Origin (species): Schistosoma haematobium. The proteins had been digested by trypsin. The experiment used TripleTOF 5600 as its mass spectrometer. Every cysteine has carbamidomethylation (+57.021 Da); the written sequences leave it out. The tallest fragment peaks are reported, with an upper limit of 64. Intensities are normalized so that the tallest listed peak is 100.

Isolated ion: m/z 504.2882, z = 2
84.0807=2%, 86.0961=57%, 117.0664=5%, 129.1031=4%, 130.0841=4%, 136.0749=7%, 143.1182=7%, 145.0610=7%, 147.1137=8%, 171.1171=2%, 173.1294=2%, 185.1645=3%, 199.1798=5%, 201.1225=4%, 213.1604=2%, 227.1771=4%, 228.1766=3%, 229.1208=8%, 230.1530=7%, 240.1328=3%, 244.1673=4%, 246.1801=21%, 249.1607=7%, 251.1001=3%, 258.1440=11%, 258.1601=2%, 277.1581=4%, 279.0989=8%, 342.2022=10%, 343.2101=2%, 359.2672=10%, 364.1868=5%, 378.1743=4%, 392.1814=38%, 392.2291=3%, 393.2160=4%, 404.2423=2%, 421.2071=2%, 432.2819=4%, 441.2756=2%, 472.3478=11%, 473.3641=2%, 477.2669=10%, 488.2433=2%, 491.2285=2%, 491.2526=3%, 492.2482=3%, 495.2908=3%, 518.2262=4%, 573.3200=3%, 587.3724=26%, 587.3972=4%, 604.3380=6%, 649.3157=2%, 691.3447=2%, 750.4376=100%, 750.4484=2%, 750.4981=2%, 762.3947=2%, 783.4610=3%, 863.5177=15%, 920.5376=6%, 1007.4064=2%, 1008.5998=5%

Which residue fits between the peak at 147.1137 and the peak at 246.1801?
Difference 99.0664, in line with valine (V) (residue mass 99.0684).

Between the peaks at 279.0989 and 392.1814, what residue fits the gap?
Here the gap is 113.0825, a match for leucine or isoleucine (L/I) with its residue mass of 113.0841.

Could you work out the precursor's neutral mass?
M = (m/z − 1.00728) × 2 = 1006.562 Da.

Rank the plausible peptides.
DYIKELVK
Estimated confidence: very likely, 90%

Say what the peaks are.
84.0807 = immonium K-NH3 | 86.0961 = immonium L/I | 129.1031 = y1-H2O | 130.0841 = y1-NH3 | 136.0749 = immonium Y | 147.1137 = y1 | 246.1801 = y2 | 251.1001 = a2 | 279.0989 = b2 | 342.2022 = int ELV | 359.2672 = y3 | 364.1868 = a3 | 392.1814 = b3 | 495.2908 = parent-H2O++ | 649.3157 = b5 | 762.3947 = b6

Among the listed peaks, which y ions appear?
y1, y2 and y3.

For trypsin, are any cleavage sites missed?
The chain stayed uncut after K4, which makes 1.

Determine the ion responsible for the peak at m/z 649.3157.
The signal at m/z 649.3157 corresponds to b5, namely the first 5 residues (DYIKE), charge 1+.